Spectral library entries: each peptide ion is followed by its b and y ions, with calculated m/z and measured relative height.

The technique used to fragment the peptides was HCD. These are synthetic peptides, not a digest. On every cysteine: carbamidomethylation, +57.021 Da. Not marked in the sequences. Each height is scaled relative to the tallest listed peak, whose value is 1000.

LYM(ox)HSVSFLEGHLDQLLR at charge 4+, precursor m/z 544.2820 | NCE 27
- [175.119,70] "y1"
- [277.155,70] "b2"
- [281.128,20] "b4++"
- [324.644,100] "b5++"
- [374.178,100] "b6++"
- [398.559,40] "y10+++"
- [417.694,20] "b7++"
- [447.582,30] "y11+++"
- [447.761,80] "y7++"
- [476.272,180] "y8++"
- [476.593,20] "y12+++"
- [491.229,30] "b8++"
- [529.346,80] "y4"
- [540.793,350] "y9++"
- [561.249,20] "b4"
- [584.313,110] "y15+++"
- [597.336,540] "y10++"
- [633.324,530] "y16+++"
- [644.373,120] "y5"
- [648.281,40] "b5"
- [667.336,30] "b17+++"
- [670.870,360] "y11++"
- [687.679,1000] "y17+++"
- [714.386,830] "y12++"
- [747.349,30] "b6"
- [757.457,140] "y6"
- [763.920,100] "y13++"
- [807.436,160] "y14++"
- [834.381,70] "b7"
- [875.965,150] "y15++"
- [951.537,40] "y8"
- [981.450,30] "b8"
- [1080.580,30] "y9"

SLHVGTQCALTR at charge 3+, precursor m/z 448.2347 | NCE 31
- [175.119,250] "y1"
- [195.129,30] "y3++"
- [201.123,60] "b2"
- [276.167,390] "y2"
- [310.663,50] "y5++"
- [338.182,400] "b3"
- [362.193,70] "b7++"
- [389.251,900] "y3"
- [437.251,220] "b4"
- [442.208,30] "b8++"
- [460.288,1000] "y4"
- [494.272,150] "b5"
- [595.320,160] "b6"
- [620.318,760] "y5"
- [723.378,100] "b7"
- [748.377,20] "y6"
- [883.409,20] "b8"
- [906.446,10] "y8"
- [954.446,10] "b9"

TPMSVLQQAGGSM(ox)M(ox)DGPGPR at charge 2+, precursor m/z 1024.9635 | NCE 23
- [199.108,31] "b2"
- [272.172,108] "y2"
- [330.148,31] "b3"
- [417.180,108] "b4"
- [426.246,138] "y4"
- [483.267,631] "y5"
- [516.249,308] "b5"
- [598.294,62] "y6"
- [629.333,461] "b6"
- [710.801,31] "y14++"
- [745.330,62] "y7"
- [757.391,508] "b7"
- [767.343,46] "y15++"
- [860.393,169] "y17++"
- [885.450,523] "b8"
- [892.365,108] "y8"
- [925.913,123] "y18++"
- [956.487,738] "b9"
- [974.440,46] "y19++"
- [979.397,169] "y9"
- [1013.508,246] "b10"
- [1036.419,292] "y10"
- [1070.530,46] "b11"
- [1093.440,1000] "y11"
- [1157.562,62] "b12"
- [1164.477,646] "y12"
- [1292.536,415] "y13"
- [1420.594,231] "y14"
- [1533.678,169] "y15"
- [1566.660,108] "b15"